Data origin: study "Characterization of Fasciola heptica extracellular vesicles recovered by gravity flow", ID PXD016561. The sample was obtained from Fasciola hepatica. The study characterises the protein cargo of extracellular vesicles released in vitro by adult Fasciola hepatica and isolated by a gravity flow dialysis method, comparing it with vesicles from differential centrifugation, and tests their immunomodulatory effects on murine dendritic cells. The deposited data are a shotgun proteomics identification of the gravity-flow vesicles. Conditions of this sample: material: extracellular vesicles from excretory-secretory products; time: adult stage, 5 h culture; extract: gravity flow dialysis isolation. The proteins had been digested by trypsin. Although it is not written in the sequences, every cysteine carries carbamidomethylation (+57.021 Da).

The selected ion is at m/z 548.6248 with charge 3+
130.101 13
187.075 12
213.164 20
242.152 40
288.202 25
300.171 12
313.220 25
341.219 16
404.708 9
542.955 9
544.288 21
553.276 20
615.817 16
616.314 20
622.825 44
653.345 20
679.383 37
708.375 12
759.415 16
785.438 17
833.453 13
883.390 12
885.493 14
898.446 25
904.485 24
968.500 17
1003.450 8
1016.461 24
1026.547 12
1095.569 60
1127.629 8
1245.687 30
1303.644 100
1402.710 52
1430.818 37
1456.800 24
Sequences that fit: {"AGLVPTHAYAM(+15.99)LDIR": "90%"}
Elemental formula: C73H118N20O21S
Mass error: +1.5 ppm
Bond coverage: 4 of 14
Source protein: Cytosolic ca2+-dependent cysteine protease calpain (D915_005184, A0A4E0R767)
Precursor neutral mass: 1642.853 Da
Annotated peaks:
242.152,b(3)
288.202,y(2)
313.220,a(4)
341.219,b(4)
542.955,prec-NH3(3+)
553.276,y(9)(2+)
833.453,y(7)-CH4SO
904.485,y(8)-CH4SO
1303.644,y(11)
1402.710,y(12)